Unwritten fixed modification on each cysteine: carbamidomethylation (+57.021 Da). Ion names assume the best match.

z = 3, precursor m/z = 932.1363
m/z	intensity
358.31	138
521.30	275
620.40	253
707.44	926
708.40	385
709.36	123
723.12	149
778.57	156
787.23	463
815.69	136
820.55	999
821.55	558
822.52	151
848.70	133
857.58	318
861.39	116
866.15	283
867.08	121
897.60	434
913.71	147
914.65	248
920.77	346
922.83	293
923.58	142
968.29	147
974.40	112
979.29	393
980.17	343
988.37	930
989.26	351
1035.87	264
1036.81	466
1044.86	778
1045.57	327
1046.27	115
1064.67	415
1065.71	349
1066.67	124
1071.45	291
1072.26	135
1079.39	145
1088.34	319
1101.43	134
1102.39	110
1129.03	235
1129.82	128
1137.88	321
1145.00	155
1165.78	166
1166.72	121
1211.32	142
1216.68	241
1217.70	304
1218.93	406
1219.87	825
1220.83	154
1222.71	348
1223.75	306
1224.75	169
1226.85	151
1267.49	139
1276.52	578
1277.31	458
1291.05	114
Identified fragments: y3 = 358.31; y4 = 521.30; y5 = 620.40; y6 = 707.44; y6 isotope = 708.40; b13++ = 787.23; b14++ = 815.69; y7 = 820.55; y7 isotope = 821.55; b15++ = 866.15; y17++ = 968.29; b17++ = 988.37; y18++ = 1036.81; b18++ = 1044.86; y9 = 1064.67; y9 isotope = 1065.71; b19++ = 1088.34; b20++ = 1137.88; y20++ = 1145.00; y10 = 1165.78; y10 isotope = 1166.72; b10 = 1216.68; y11 = 1222.71; y11 isotope = 1223.75; b22++ = 1276.52; y22++ = 1291.05
Matches:
1. LTEYSEHKLDLNEGTMILSVYNPK (0.99)
Elemental formula: C124H196N30O41S | Monoisotopic mass: 2793.3895 Da | Precursor error: -0.9 ppm | Share of listed intensity explained: 54% | Bond coverage: 14 of 23 | Order not fixed by the main ion series: L1-T2, E3-Y4, S5-E6, K8-D10, L11-E13, M16-I17, P23-K24

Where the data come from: Sample organism: Eubacterium limosum. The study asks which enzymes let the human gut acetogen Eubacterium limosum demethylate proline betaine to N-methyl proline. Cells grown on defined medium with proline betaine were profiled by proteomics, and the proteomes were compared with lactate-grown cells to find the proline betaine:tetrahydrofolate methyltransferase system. Recorded for this sample: strain: ATCC 8486; material: cells; medium: defined medium with 50 mM proline betaine; treatment: growth substrate proline betaine. Protein cleavage by trypsin. Spectrometer: Orbitrap Fusion. Fragment m/z values are accurate only to about 0.5.